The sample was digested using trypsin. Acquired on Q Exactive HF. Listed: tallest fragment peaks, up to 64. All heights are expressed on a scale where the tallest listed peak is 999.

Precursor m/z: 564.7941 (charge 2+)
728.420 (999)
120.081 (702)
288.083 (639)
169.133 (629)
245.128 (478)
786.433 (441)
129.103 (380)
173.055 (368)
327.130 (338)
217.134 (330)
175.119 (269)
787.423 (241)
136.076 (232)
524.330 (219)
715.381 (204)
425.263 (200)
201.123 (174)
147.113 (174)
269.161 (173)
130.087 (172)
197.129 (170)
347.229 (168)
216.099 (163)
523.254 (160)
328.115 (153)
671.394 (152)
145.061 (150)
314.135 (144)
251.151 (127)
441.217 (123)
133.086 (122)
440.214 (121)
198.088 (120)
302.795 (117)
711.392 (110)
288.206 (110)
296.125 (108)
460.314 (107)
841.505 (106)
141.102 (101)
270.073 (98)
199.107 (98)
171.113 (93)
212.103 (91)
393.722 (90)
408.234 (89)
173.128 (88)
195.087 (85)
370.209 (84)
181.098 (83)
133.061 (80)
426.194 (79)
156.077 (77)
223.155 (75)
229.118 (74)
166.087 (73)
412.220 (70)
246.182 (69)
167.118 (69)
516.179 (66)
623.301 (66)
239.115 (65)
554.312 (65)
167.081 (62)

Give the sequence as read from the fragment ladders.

The precursor at m/z 564.7941 with charge 2+ has a neutral mass of 1127.574 Da.

y ions read from the C-terminal end; the starting point is water plus a proton (19.018):
y1 175.119: +156.101 = R
y2 288.206: +113.087 = L/I
y3 425.263: +137.057 = H
y4 524.330: +99.067 = V
y5 671.394: +147.064 = F
y6 728.420: +57.026 = G
y7 841.505: +113.085 = L/I
Step from the final y ion to the whole peptide (MH+): 287.08 = an unread stretch

Here is the b series, read from the N-terminus and starting from a proton (1.007):
b2 173.055: +172.048 = a gap that fits D + G (order open)
b3 288.083: +115.028 = D

These singly charged ions give only part of the sequence: [gap 172.048]DLGFVHLR. Read L as L or I.

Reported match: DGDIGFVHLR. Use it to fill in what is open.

- DG: calculated 172.048, observed 172.048
Whole peptide: calculated 1127.572 Da, measured 1127.574.

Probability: 0.99
Marked peaks: 175.119 y1 | 288.206 y2 | 425.263 y3 | 524.330 y4 | 671.394 y5 | 728.420 y6 | 841.505 y7 | 173.055 b2 | 288.083 b3 | 408.234 y3-NH3 | 711.392 y6-NH3 | 270.073 b3-H2O | 145.061 a2 | 120.081 immonium F